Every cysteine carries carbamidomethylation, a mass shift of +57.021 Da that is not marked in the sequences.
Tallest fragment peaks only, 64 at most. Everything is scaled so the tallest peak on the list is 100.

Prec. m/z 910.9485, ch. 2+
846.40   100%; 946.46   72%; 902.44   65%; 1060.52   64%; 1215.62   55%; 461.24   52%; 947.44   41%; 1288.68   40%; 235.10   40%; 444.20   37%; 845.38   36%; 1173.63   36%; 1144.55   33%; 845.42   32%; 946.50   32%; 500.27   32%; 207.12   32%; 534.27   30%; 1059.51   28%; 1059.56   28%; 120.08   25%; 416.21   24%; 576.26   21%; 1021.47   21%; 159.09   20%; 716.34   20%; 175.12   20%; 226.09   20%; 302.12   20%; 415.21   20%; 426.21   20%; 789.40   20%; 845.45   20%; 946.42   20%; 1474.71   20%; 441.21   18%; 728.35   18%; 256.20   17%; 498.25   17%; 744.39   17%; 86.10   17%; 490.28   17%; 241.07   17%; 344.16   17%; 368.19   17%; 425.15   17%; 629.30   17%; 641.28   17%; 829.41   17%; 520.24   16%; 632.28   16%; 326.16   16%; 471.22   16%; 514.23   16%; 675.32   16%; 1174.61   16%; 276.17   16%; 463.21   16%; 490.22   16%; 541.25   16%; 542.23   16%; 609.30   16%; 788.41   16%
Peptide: SFIWDLITPTADGQTR
Probability: 90%
Modifications: none
Elemental formula: C82H125N21O26
Mass error: -15.4 ppm
Backbone bonds with an ion: 9 of 15
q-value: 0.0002
Protein's organism: Homo sapiens
Measured neutral mass: 1819.882 Da
Peaks accounted for: {"y1": 175.12, "y2": 276.17, "y4": 461.24, "y5": 576.26, "y8": 845.42, "y9": 946.46, "y10": 1059.56, "b4": 534.27, "b10": 1174.61, "y6-H2O": 629.30, "y13-H2O²⁺": 728.35, "b6-H2O": 744.39, "a2": 207.12, "parent-NH3²⁺": 902.44, "imm(F)": 120.08, "imm(W)": 159.09}

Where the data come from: This one is from Homo sapiens. Recorded for this sample: material: induced pluripotent stem cells; strain: 32R1-P32. Proteins were subjected to digestion with trypsin. Acquired on TripleTOF 5600.